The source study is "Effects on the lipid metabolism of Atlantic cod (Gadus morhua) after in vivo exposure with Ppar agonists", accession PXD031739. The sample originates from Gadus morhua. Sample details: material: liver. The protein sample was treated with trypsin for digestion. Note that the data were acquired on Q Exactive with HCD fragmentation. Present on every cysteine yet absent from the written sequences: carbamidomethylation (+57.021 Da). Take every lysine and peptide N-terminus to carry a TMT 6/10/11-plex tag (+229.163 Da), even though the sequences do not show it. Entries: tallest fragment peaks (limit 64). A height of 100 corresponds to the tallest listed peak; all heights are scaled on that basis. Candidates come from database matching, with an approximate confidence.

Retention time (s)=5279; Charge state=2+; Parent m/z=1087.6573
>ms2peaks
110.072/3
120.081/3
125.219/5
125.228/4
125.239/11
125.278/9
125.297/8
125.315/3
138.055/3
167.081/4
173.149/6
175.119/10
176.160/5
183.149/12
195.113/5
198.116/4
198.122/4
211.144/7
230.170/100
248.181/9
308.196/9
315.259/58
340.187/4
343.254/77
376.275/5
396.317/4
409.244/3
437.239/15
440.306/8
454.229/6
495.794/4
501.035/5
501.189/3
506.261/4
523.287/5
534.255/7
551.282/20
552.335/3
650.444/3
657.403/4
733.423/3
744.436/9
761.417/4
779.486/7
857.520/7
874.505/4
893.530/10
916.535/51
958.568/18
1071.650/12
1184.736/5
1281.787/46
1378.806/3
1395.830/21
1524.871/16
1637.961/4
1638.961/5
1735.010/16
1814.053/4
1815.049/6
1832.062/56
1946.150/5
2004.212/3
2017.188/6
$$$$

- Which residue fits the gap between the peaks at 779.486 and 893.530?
  The separation is 114.044, consistent with asparagine (N) at residue mass 114.043.

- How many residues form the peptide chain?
  18 residues in total.

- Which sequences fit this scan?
    LPPIENPLLTLSAVQLAR - 99%

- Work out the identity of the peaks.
  intact tag 230.170 | b1 343.254 | a1 315.259 | y17 1832.062 | y17(2+) 916.535 | y12 1281.787 | y13 1395.830 | PPIEN internal 551.282 | y9 958.568 | y14 1524.871 | y16 1735.010 | PPIE internal 437.239 | PI-CO internal 183.149 | y10 1071.650 | y1 175.119 | b6 893.530 | PPI internal 308.196 | y7 744.436 | b2 440.306 | PI internal 211.144 | y8 857.520 | b5 779.486 | PIEN internal 454.229 | y17-NH3 1815.049 | y15+i 1638.961 | y11 1184.736 | PP internal 195.113 | PIE internal 340.187 | y15 1637.961 | y6 657.403 | y17-H2O 1814.053 | y13-NH3 1378.806 | b4 650.444

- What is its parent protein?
  Fatty acid amide hydrolase 2b (faah2b, A0A8C4YZX7), residues 38 to 55.